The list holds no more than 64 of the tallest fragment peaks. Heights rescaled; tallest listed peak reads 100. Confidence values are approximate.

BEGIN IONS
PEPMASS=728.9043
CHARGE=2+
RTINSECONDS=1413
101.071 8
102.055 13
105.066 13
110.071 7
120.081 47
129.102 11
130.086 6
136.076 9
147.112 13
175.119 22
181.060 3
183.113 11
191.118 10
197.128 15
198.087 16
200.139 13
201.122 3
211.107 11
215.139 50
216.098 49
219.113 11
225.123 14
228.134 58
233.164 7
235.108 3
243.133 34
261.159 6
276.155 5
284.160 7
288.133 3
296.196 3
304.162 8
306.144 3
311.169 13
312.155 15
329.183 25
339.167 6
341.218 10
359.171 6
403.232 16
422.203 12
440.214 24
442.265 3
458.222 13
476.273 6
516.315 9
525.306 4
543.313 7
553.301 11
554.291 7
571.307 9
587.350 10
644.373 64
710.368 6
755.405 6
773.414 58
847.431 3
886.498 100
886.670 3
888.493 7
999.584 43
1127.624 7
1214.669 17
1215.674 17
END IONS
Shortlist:
1. ELSQILEGAIVER - high, 99%
Mods: none
Calculated mass: 1455.7933 Da
Intensity explained: 68%
Cleavages seen: 10 of 12
Protein: Methionine aminopeptidase (map, A0A1V3A7Z3)
Protein positions: 146-158
Measured neutral mass: 1455.794 Da
Ion assignments: 886.498 [y8], 644.373 [y6], 773.414 [y7], 215.139 [a2], 216.098 [int SQ], 999.584 [y9], 243.133 [b2], 329.183 [int LSQ], 440.214 [b4-H2O], 175.119 [y1], 1215.674 [y11 iso1], 1214.669 [y11], 198.087 [int SQ-H2O], 403.232 [y3], 312.155 [b3-H2O], 225.123 [b2-H2O], 102.055 [a1], 311.169 [int LSQ-H2O], 458.222 [b4], 553.301 [b5-H2O], 183.113 [int LS-H2O], 341.218 [int GAIV], 587.350 [y5], 516.315 [y4], 571.307 [b5], 304.162 [y2], 101.071 [immonium Q], 543.313 [a5], 755.405 [y7-H2O], 442.265 [int LSQI], 201.122 [int LS]

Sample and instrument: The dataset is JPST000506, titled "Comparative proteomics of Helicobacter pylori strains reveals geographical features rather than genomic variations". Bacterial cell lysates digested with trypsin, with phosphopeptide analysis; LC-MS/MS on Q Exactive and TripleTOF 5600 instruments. Recorded for this sample: organism: Helicobacter pylori. Digestion: trypsin.